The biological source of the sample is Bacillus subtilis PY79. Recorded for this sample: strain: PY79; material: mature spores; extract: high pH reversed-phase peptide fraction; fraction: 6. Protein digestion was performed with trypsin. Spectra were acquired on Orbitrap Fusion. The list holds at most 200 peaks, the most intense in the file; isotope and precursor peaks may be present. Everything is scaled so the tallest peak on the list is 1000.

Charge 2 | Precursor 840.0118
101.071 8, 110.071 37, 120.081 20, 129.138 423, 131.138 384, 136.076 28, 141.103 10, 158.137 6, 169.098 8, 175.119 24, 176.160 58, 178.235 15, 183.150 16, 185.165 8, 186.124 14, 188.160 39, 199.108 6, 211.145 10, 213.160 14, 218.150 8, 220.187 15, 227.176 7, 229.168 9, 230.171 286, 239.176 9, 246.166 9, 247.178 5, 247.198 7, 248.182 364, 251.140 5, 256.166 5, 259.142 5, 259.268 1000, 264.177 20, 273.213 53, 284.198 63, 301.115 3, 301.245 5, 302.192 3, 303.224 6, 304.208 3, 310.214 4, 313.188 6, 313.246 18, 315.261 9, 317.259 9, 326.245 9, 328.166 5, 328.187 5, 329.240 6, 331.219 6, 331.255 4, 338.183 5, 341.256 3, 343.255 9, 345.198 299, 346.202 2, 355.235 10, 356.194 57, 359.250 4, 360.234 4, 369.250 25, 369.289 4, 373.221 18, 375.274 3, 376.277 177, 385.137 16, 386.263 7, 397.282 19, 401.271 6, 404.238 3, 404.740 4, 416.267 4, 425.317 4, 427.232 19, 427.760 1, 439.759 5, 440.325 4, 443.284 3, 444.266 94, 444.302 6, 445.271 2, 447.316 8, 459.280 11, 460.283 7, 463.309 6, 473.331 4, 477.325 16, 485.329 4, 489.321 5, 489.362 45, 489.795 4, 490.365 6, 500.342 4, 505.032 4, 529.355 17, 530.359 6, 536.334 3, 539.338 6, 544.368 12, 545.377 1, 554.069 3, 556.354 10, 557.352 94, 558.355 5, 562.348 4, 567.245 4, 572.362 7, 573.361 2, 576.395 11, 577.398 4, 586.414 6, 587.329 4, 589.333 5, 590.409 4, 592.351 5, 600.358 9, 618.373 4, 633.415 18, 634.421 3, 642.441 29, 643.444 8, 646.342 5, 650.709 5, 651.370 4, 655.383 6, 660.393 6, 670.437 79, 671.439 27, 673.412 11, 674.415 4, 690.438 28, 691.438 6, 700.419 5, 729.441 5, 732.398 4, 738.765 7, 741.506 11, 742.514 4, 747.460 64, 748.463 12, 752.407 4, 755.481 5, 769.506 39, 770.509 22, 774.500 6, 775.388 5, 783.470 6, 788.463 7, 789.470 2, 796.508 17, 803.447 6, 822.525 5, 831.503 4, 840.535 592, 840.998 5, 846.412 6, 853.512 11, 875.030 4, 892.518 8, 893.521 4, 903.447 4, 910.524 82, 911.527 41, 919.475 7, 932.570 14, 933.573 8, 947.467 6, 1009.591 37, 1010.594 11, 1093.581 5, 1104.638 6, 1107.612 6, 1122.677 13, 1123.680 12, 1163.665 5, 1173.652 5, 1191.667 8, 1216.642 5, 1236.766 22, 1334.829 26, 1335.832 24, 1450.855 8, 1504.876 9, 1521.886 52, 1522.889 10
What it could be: {"[TMT6plex]-N[Deamidated]VLLVYGGGSIK[TMT6plex]": 0.99}
Modifications: a TMT 6/10/11-plex tag on the N-terminus, deamidation on N1 and a TMT 6/10/11-plex tag on K12
Molecular formula: C72[13C]8H133N15[15N]2O21
Theoretical neutral mass: 1678.0071 Da
Error: +1.2 ppm
Precursor neutral mass: 1678.009 Da
Annotation: y1 (376.277), y2 (489.362), y3 (576.395), y4 (633.415), y5 (690.438), y6 (747.460), y7 (910.524), y8 (1009.591), y9 (1122.677), y11 (1334.829), b1 (345.198), b2 (444.266), b3 (557.352), b4 (670.437), b5 (769.506), b6 (932.570), y1-NH3 (359.250), y5-NH3 (673.412), y7-H2O (892.518), b3-H2O (539.338), a3 (529.355), a4 (642.441), a5 (741.506), precursor-NH3(2+) (831.503), int(VLL) (326.245), int(VLLV) (425.317), imm Y (136.076), intact tag (230.171), reporter (129.138), reporter (131.138), b1 M+1 (346.202), b2 M+1 (445.271), y2 M+1 (490.365), a3 M+1 (530.359), b3 M+1 (558.355), y3 M+1 (577.398), y4 M+1 (634.421), a4 M+1 (643.444), b4 M+1 (671.439), y5-NH3 M+1 (674.415), y5 M+1 (691.438), a5 M+1 (742.514), y6 M+1 (748.463), b5 M+1 (770.509), y7-H2O M+1 (893.521), y7 M+1 (911.527), b6 M+1 (933.573), y8 M+1 (1010.594), y9 M+1 (1123.680), y11 M+1 (1335.832)